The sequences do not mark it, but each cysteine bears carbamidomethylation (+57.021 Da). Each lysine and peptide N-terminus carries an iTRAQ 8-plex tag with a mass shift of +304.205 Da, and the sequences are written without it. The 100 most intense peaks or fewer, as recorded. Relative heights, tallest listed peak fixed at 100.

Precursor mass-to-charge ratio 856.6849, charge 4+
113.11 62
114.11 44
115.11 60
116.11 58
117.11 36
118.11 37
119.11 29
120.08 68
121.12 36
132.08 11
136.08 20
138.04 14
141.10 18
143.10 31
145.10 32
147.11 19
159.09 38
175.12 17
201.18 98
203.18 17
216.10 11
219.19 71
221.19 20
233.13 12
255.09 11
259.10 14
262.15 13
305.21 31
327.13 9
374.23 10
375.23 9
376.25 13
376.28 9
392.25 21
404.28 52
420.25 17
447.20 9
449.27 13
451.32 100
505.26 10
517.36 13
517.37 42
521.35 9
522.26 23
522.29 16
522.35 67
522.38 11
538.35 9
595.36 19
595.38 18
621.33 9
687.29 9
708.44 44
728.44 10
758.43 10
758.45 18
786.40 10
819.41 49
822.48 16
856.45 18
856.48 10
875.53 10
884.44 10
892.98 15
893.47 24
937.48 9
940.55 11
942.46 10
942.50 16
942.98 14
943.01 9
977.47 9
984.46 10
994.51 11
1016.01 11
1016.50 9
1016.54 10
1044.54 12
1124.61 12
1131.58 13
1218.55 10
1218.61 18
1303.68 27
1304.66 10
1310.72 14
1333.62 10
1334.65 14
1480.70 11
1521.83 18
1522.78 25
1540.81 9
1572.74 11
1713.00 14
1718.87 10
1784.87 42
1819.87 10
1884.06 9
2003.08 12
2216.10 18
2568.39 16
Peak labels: 451.32 (y1 +K); 522.35 (y2 +A); 708.44 (y3 +W); 822.48 (y4 +N); 1540.81 (y12); 392.25 (b1 +S); 449.27 (b2 +G); 1310.72 (b9); 1522.78 (b11 +PD); 819.41 (b12(2+) +N(deam)); 1784.87 (b13 +F); 942.50 (b14(2+) +V); 1016.01 (b15(2+) +F); 1044.54 (b16(2+) +G); 2216.10 (b17 +Q); 942.46 (y15-H2O(2+)); 942.98 (y15-NH3(2+)); 884.44 (b13-NH3(2+)); 136.08 (Y immonium); 159.09 (W immonium); 113.11 (reporter ion); 114.11 (reporter ion); 115.11 (reporter ion); 116.11 (reporter ion); 117.11 (reporter ion); 118.11 (reporter ion); 119.11 (reporter ion); 121.12 (reporter ion)
Peptide candidates:
1) SGPYGQIFRPDN(deam)FVFGQSGAGNNWAK (good)
Formula: C142[13C]14H227N41[15N]2O44
Theoretical neutral mass: 3422.7257 Da
Precursor error: -4.5 ppm
Explained intensity: 42%
Order not shown by the fragments: P3-R9, P10-D11, S18-N22

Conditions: Organism(s): Arachis hypogaea. Experimental condition: run type: fraction series; material: shell; extract: high-pH reversed-phase peptide fraction; itraq channels: mixed treatment conditions. Enzymatic digestion was performed using trypsin. These spectra were measured on TripleTOF 5600.